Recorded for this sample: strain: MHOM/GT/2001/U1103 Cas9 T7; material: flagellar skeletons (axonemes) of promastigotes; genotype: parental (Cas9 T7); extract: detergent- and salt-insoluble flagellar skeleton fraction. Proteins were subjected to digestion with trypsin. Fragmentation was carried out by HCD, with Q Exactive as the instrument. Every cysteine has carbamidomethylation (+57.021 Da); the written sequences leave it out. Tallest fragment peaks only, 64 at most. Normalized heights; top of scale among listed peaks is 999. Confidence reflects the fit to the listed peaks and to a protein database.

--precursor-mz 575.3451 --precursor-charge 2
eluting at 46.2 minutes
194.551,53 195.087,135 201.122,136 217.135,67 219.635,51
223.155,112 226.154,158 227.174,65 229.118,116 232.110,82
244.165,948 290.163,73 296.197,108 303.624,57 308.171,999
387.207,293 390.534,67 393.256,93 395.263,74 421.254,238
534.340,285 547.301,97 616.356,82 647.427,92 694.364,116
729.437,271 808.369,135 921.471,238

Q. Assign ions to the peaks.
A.
195.087: internal GH
226.154: y2-H2O+
227.174: internal IL
244.165: y2+
290.163: b3-H2O+
308.171: b3+
387.207: internal LIC
421.254: b4+
534.340: b5+
616.356: y5+
647.427: b6+
729.437: y6+

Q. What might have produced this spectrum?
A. LGHILICVPK
ID confidence: near certain

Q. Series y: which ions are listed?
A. y2, y5 and y6.

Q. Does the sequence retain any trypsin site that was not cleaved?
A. Zero.

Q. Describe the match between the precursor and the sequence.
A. The m/z should be 575.3443 in theory, so the error is +1.4 ppm.